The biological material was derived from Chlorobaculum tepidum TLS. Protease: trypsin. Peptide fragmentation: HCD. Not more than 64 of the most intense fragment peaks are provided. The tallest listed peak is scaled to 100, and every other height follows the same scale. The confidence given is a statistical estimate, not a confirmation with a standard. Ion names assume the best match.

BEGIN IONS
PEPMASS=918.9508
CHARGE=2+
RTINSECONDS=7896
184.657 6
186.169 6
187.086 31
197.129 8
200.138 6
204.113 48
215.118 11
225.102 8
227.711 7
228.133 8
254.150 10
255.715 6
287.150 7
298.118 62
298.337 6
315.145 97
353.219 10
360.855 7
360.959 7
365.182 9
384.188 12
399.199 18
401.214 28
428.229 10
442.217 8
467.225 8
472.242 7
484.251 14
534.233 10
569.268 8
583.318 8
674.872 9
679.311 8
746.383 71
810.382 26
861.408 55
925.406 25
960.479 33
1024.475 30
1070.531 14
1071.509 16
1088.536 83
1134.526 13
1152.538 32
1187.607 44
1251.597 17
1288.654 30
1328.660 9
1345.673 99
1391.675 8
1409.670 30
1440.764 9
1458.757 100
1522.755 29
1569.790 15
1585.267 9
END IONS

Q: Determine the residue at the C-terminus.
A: Residue: arginine (R).

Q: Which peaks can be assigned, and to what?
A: 287.15 = a2, 298.12 = b2-NH3, 315.15 = b2, 384.19 = y3-NH3, 401.21 = y3, 428.23 = b3, 484.25 = y4-CH4SO, 569.27 = b5-NH3, 583.32 = y5-CH4SO, 746.38 = y6-CH4SO, 810.38 = y6, 861.41 = y7-CH4SO, 925.41 = y7, 960.48 = y8-CH4SO, 1024.48 = y8, 1088.54 = y9-CH4SO, 1134.53 = y9-H2O, 1152.54 = y9, 1187.61 = y10-CH4SO, 1251.60 = y10, 1288.65 = y11-CH4SO, 1345.67 = y12-CH4SO, 1409.67 = y12, 1458.76 = y13-CH4SO, 1522.76 = y13

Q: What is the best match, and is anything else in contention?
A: WQLGTVQVDYVM[+15.9949]PER
Estimated confidence: 99%
Not ruled out: nothing close